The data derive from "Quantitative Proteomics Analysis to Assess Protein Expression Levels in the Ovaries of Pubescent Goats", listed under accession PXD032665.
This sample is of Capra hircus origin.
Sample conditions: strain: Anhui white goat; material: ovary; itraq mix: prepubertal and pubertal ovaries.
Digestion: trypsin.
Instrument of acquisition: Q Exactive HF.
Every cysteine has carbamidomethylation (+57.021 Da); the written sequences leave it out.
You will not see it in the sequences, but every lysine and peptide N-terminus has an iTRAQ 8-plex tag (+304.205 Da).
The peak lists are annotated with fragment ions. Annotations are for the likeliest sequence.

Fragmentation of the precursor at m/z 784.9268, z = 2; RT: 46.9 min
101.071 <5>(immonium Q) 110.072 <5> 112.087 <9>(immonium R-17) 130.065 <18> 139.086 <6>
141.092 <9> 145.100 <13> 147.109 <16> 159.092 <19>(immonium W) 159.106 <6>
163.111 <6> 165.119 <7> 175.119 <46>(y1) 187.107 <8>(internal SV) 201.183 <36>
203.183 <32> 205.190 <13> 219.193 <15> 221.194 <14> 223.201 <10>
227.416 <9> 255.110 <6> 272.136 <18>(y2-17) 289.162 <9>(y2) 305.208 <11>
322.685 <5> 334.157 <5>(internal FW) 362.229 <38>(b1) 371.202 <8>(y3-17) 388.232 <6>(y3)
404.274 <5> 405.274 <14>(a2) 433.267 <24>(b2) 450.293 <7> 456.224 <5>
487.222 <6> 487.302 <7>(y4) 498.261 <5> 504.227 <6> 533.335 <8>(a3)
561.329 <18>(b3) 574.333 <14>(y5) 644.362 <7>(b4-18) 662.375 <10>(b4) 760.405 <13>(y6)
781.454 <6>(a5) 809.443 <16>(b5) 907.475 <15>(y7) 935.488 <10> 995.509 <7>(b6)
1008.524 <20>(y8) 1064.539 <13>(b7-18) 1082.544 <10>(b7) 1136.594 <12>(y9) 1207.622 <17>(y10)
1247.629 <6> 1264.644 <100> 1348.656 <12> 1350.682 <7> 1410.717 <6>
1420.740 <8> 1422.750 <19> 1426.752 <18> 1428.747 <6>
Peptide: GAQTFWSVVNR
Estimated probability: 99%
Alternatives: nothing close
Formula: C64[13C]7H109N20[15N]O19 | Theoretical neutral mass: 1567.8414 Da | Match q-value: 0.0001 | Protein match: Huntingtin-interacting protein 1 (HIP1, A0A8C2S0Y4) | Species: Capra hircus | Precursor neutral mass: 1567.839 Da